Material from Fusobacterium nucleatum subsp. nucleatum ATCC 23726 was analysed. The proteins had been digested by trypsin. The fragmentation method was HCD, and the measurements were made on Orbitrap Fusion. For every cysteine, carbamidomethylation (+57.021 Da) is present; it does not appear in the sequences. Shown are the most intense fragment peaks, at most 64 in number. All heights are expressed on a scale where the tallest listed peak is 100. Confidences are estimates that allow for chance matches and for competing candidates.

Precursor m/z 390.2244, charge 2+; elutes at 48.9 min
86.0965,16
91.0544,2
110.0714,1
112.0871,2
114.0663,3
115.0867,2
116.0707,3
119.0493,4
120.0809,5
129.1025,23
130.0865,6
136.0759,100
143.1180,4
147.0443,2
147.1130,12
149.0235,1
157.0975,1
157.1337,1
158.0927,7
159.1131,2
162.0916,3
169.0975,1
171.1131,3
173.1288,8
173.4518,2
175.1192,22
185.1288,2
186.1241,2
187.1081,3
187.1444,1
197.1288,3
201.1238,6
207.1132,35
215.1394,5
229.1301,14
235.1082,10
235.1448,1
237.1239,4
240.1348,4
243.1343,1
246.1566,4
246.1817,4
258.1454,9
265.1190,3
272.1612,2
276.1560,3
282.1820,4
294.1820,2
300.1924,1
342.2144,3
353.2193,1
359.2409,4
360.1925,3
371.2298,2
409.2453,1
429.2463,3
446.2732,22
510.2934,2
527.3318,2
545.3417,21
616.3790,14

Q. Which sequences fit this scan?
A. YAVSIAR
Estimated confidence: almost certain

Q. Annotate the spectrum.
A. 175.1192: y1, 246.1566: y2, 359.2409: y3, 446.2732: y4, 545.3417: y5, 616.3790: y6, 235.1082: b2, 158.0927: y1-NH3, 229.1301: y2-NH3, 342.2144: y3-NH3, 429.2463: y4-NH3, 527.3318: y5-H2O, 207.1132: a2, 143.1180: internal-AV-CO, 157.1337: internal-IA-CO, 159.1131: internal-VS-CO, 169.0975: internal-VS-H2O, 171.1131: internal-AV, 173.1288: internal-SI-CO, 185.1288: internal-IA, 187.1081: internal-VS, 201.1238: internal-SI, 240.1348: internal-AVS-H2O, 258.1454: internal-AVS, 272.1612: internal-SIA, 282.1820: internal-VSI-H2O, 300.1924: internal-VSI, 371.2298: internal-AVSI, 86.0965: L/I immonium, 112.0871: R-NH3 immonium, 136.0759: Y immonium

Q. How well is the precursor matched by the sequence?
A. m/z (calc) = 390.2241; error = +0.7 ppm.

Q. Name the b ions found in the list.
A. b2.

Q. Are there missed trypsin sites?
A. It has none.